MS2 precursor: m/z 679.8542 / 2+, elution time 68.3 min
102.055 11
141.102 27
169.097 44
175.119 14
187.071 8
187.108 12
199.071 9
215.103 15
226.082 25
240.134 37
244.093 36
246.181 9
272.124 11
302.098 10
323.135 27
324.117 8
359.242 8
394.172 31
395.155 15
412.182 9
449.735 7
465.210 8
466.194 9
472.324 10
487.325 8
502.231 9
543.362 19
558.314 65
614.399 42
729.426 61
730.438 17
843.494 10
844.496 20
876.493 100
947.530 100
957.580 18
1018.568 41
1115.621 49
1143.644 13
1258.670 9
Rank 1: ENPAAFDAALALR, 0.99
Modifications: none; Molecular formula: C60H95N17O19; Precursor mass error: -3.8 ppm; Share of listed intensity explained: 83%; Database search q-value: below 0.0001; Organism: Paracoccus denitrificans; Neutral mass: 1357.694 Da
Identified fragments: 102.06 -> a(1) | 141.10 -> int(PA-CO) | 169.10 -> int(PA) | 175.12 -> y(1) | 187.07 -> int(DA) | 226.08 -> b(2)-H2O | 240.13 -> int(PAA) | 244.09 -> b(2) | 323.14 -> b(3)-H2O | 324.12 -> b(3)-NH3 | 359.24 -> y(3) | 394.17 -> b(4)-H2O | 395.16 -> b(4)-NH3 | 412.18 -> b(4) | 465.21 -> b(5)-H2O | 466.19 -> b(5)-NH3 | 472.32 -> y(4) | 502.23 -> int(PAAFD) | 543.36 -> y(5) | 558.31 -> y(11)²⁺ | 614.40 -> y(6) | 729.43 -> y(7) | 876.49 -> y(8) | 947.53 -> y(9) | 1018.57 -> y(10) | 1115.62 -> y(11)

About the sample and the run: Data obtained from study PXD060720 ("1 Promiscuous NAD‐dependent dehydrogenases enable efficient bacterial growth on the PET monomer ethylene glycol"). The sample was obtained from Paracoccus denitrificans SD1. Digestion was done with trypsin. Spectra were acquired by HCD fragmentation; the instrument was Orbitrap Exploris 480.